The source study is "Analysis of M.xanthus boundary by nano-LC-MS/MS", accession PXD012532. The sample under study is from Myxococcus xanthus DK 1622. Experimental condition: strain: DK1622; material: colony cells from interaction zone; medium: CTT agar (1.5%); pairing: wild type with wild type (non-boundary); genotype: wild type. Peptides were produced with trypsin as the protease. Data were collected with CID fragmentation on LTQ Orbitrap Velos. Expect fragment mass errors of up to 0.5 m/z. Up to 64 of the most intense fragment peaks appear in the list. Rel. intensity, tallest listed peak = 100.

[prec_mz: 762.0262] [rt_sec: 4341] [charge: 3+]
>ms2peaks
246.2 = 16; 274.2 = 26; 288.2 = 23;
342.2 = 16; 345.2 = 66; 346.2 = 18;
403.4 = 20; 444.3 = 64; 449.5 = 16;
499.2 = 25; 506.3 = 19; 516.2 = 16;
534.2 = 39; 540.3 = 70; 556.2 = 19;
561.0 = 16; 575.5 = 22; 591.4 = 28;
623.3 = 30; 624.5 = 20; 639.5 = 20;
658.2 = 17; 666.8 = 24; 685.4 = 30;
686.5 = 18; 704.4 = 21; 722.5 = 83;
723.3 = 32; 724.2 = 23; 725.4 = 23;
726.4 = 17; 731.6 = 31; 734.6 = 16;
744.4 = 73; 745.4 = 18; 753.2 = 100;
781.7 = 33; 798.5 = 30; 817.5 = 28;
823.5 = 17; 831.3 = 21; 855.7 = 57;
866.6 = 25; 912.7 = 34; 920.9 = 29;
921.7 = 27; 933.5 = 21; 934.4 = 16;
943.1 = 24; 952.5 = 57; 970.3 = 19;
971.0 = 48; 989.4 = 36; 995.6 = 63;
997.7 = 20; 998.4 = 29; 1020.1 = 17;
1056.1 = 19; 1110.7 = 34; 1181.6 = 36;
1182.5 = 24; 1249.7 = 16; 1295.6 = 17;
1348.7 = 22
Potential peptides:
1) IYAAGFVTEGGDNGDNQMVVAR, confident
Modified residues: none
Calculated mass: 2283.0590 Da
Matched intensity: 48%
Protein match: Conserved domain protein (MXAN_5024, Q1D2E4)
Position in protein: 422-443
Species: Myxococcus xanthus
Neutral mass: 2283.057 Da
Order taken from the database: I1-A4, G5-F6, G14-D15, N16-Q17, A21-R22
Assignments: 246.2 y2 +AR, 345.2 y3 +V, 444.3 y4 +V, 288.2 y5^2 +M, 817.5 y7 +NQ, 989.4 y9 +GD, 666.8 y13^2, 731.6 y14^2 +E, 781.7 y15^2 +T, 831.3 y16^2 +V, 933.5 y18^2 +GF, 623.3 b6, 722.5 b7 +V, 823.5 b8 +T, 952.5 b9 +E, 534.2 b11^2 +GG, 1181.6 b12 +D, 591.4 b12^2, 1295.6 b13 +N, 734.6 b15^2 +GD, 855.7 b17^2 +NQ, 920.9 b18^2 +M, 970.3 b19^2 +V, 1020.1 b20^2 +V, 685.4 y6-18, 704.4 b7-18, 639.5 b13-18^2, 723.3 b7 iso1, 1182.5 b12 iso1